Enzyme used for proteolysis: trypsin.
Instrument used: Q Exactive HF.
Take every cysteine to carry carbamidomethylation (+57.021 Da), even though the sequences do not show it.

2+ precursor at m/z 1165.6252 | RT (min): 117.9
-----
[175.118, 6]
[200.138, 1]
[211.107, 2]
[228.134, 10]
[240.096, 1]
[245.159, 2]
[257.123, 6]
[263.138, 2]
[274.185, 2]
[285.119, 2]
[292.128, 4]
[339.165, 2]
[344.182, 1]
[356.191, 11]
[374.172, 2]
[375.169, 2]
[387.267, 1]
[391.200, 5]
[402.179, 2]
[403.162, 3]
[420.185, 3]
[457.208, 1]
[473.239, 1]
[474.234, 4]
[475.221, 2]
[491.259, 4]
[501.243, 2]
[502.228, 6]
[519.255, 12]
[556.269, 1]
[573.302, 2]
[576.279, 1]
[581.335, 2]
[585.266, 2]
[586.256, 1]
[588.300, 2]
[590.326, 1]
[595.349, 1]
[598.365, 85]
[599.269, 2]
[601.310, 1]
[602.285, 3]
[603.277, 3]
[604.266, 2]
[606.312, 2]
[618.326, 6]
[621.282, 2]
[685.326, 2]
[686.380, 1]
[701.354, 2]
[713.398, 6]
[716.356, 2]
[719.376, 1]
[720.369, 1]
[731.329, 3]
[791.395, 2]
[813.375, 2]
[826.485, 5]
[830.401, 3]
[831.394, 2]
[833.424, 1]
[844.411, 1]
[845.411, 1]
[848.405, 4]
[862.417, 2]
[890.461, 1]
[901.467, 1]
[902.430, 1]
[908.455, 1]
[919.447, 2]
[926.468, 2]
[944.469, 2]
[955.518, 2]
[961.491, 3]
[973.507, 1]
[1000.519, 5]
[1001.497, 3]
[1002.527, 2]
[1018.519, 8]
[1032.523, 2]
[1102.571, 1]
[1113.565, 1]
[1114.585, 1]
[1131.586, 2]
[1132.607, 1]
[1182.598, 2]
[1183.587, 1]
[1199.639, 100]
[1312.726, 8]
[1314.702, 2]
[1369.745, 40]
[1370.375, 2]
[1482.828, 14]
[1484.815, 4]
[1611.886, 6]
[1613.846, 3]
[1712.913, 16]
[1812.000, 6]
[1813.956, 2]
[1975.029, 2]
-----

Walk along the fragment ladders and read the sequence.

Precursor record: m/z 1165.6252 | charge 2+ | neutral mass 2329.236 Da.

Reading the y ions from the C-terminus, with water plus a proton (19.018) as the start:
y1 175.118: +156.100 = R
y2 274.185: +99.067 = V
y3 387.267: +113.082 = L/I
y5 598.365: +211.098 = possibly N + P
y6 713.398: +115.033 = D
y7 826.485: +113.087 = L/I
y8 955.518: +129.033 = E
y9 1102.571: +147.053 = F
y10 1199.639: +97.068 = P
y11 1312.726: +113.087 = L/I
y12 1369.745: +57.019 = G
y13 1482.828: +113.083 = L/I
y14 1611.886: +129.058 = E
y16 1812.000: +200.114 = possibly L/I + S, or T + V
Last y -> MH+ (whole peptide): 518.24 = a gap (residues unknown)

b ladder from the N-terminus, baseline proton = 1.007:
b2 228.134: +227.127 = possibly A + R, or L/I + N, or Q + V
b3 356.191: +128.057 = Q
b4 519.255: +163.064 = Y
b5 618.326: +99.071 = V
b6 719.376: +101.050 = T
b7 848.405: +129.029 = E
b8 961.491: +113.086 = L/I
b9 1018.519: +57.028 = G
b10 1131.586: +113.067 = L/I

These steps get as far as <227.127>QYVTELGLPFELD<211.098>LVR, leaving the gaps open. Each L may be isoleucine.

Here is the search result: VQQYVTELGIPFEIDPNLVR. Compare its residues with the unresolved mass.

VQ accounts for the 227.127 gap (calc. 227.127).
PN accounts for the 211.098 gap (calc. 211.096).
Calculated mass 2329.232 Da; observed 2329.236 Da.

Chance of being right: 0.99
What each peak is:
  175.118 y1
  200.138 a2
  211.107 b2-NH3
  228.134 b2
  257.123 int QQ
  263.138 int YV
  274.185 y2
  292.128 int QY
  339.165 b3-NH3
  344.182 int TEL
  356.191 b3
  374.172 int PFE
  387.267 y3
  391.200 int QYV
  420.185 int QQY
  491.259 a4
  501.243 b4-H2O
  502.228 b4-NH3
  519.255 b4
  581.335 y5-NH3
  590.326 a5
  598.365 y5
  601.310 b5-NH3
  618.326 b5
  701.354 b6-H2O
  713.398 y6
  719.376 b6
  826.485 y7
  830.401 b7-H2O
  831.394 b7-NH3
  848.405 b7
  944.469 b8-NH3
  955.518 y8
  961.491 b8
  1000.519 b9-H2O
  1001.497 b9-NH3
  1018.519 b9
  1102.571 y9
  1114.585 b10-NH3
  1131.586 b10
  1182.598 y10-NH3
  1199.639 y10
  1312.726 y11
  1369.745 y12
  1482.828 y13
  1611.886 y14
  1712.913 y15
  1812.000 y16
  1975.029 y17